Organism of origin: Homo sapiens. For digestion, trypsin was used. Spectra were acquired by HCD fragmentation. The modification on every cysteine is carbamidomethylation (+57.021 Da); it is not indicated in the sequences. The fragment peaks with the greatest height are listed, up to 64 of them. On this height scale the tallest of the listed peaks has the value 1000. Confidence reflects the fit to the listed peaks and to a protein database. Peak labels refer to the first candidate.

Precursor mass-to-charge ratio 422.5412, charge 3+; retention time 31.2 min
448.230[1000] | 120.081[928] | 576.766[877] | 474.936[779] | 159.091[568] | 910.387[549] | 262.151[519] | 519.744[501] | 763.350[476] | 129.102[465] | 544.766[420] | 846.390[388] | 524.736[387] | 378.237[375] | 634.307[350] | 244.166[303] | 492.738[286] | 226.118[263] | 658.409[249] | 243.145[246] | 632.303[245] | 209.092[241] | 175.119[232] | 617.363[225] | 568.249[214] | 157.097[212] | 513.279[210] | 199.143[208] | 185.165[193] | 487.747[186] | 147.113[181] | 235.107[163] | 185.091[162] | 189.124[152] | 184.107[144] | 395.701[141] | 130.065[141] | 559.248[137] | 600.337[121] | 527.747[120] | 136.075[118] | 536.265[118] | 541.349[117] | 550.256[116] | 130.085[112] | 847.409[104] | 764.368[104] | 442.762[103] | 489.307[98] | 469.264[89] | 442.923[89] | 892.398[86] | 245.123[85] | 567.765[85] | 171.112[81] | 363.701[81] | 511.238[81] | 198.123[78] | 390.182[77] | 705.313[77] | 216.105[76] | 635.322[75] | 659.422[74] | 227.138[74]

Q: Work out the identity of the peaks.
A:
* 159.091 = imm. W
* 175.119 = y1
* 216.105 = y3-NH3 2+
* 245.123 = y2-NH3
* 262.151 = y2
* 390.182 = NKM(ox) internal
* 448.230 = y3
* 487.747 = y7-CH4SO 2+
* 519.744 = y7 2+
* 544.766 = y8-CH4SO 2+
* 567.765 = y8-H2O 2+
* 568.249 = y8-NH3 2+
* 576.766 = y8 2+
* 632.303 = b5
* 634.307 = y4
* 763.350 = y5
* 846.390 = y6-CH4SO
* 910.387 = y6

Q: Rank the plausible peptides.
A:
  INKM(ox)EWWSR (0.99)

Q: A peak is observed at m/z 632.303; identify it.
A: m/z 632.303 represents b5, namely the first 5 residues (INKME), charge 1+.

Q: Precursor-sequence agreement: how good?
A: With a calculated m/z of 422.5414, the error comes to -0.4 ppm.